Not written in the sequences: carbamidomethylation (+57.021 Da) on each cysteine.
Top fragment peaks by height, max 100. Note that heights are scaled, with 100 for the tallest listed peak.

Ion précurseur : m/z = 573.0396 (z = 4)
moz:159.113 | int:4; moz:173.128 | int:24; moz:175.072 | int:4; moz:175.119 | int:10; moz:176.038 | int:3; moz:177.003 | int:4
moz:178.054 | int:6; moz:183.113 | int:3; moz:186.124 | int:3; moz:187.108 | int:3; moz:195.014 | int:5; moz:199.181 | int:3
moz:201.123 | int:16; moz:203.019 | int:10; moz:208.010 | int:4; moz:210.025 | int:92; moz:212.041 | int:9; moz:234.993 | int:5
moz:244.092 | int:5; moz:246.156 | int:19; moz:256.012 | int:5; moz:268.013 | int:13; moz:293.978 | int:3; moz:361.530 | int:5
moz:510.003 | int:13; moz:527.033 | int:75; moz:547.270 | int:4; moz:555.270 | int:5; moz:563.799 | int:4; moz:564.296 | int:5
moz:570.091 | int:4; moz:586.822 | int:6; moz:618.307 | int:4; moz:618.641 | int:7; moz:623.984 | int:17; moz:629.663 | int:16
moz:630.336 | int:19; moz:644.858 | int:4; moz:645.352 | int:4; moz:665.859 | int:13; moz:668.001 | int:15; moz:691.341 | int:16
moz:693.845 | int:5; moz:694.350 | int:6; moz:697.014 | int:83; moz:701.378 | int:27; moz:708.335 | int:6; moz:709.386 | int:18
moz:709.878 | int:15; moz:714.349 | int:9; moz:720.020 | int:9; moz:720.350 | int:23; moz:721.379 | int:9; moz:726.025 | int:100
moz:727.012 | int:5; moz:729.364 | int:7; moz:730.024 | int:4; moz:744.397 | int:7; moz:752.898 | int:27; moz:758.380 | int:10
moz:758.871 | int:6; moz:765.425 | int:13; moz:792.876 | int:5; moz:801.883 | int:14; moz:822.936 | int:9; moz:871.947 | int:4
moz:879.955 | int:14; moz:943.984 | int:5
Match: LSSDQNDKAASAAREELKEAR [99%]
Modifications: none | Formula: C92H157N31O37 | Monoisotopic mass: 2288.1357 Da | Share of listed intensity explained: 44% | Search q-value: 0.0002 | From protein: Lamin-B2 (LMNB2, Q03252) | Position in protein: 291-311 | Order not fixed by the main ion series: A12-R14, E15-E19
Fragment annotation: {"y20 3+": 726.025, "y19 3+": 697.014, "y13 2+": 701.378, "a2": 173.128, "y11 2+": 630.336, "y2": 246.156, "b2": 201.123, "y17 3+": 629.663, "y18 3+": 668.001, "y16 2+": 879.955, "y14 2+": 765.425, "y12 2+": 665.859, "y1": 175.119, "y15 2+": 822.936, "y10 2+": 586.822, "b14 2+": 708.335, "int DQ": 244.092, "y17 2+": 943.984, "int SS": 175.072, "b2-H2O": 183.113}

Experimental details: Species listed for the study: Homo sapiens and Mus musculus. Enzymatic digestion was performed using trypsin. The measurements were made on Q Exactive.